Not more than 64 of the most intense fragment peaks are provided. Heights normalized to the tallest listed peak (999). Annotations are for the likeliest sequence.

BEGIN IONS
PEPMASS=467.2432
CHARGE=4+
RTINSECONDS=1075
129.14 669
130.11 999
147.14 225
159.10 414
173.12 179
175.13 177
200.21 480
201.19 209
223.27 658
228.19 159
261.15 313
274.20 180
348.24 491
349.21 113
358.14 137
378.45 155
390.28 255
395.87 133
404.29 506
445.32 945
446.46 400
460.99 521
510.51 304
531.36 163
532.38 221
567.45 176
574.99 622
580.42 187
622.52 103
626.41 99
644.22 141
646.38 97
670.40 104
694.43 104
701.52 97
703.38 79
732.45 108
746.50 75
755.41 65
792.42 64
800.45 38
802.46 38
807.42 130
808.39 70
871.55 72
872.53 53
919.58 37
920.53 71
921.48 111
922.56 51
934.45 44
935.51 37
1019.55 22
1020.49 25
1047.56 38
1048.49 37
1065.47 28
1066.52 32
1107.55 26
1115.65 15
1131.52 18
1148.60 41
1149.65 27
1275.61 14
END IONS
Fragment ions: 147.14 y1 +K | 261.15 y3 +GG | 348.24 y4 +S | 445.32 y5 +P | 223.27 y5 2+ | 532.38 y6 +S | 228.19 b2 +NI | 670.40 b6 | 807.42 b7 +H | 404.29 b7 2+ | 920.53 b8 +I | 460.99 b8 2+ | 1019.55 b9 +V | 510.51 b9 2+ | 1148.60 b10 +E | 574.99 b10 2+ | 129.14 y1-H2O | 130.11 y1-NH3 | 200.21 a2 | 159.10 imm. W | 808.39 b7 isotope | 1149.65 b10 isotope
Match: NIKENAHIVEWSPSGGK
Match confidence: 99%
Alternatives: -
Modified residues: none; Share of listed intensity explained: 66%; Cleavages seen: 11 of 16; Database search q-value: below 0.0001; From protein: p21-activated protein kinase-interacting protein 1 (Pak1ip1, Q9DCE5); Position in protein: 162-178; Species: Mus musculus; Stretches of unproven order: N1-I2, K3-A6

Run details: Biological source: Mus musculus. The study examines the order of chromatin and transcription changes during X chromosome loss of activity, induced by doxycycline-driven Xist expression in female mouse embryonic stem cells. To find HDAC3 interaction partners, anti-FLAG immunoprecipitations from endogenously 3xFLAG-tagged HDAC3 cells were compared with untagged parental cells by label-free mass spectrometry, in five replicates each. The digest was prepared with trypsin. MS2 spectra: HCD, acquired on Orbitrap Fusion. Fragment tolerance: 0.5 m/z.